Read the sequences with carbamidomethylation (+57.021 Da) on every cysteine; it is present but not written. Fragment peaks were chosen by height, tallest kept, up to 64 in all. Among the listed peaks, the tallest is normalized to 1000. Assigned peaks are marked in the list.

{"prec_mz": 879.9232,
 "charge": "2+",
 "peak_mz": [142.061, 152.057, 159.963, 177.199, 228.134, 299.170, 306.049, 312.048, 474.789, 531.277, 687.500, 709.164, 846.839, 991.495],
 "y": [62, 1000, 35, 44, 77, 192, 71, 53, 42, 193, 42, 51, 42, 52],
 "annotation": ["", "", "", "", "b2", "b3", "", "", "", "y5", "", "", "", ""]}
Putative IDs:
#1 INALLENDESEPGTEK [weak, 60%]

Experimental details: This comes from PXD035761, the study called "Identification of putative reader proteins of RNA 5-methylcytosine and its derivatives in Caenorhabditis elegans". Source species: Caenorhabditis elegans. Sample conditions: material: whole worm lysate, RNA bait pulldown; time: gravid adult; medium: NGM plates with E. coli HB101. enzyme=trypsin. Which instrument? Q Exactive. Fragments with a clear isotope pattern were recalculated as singly charged ions.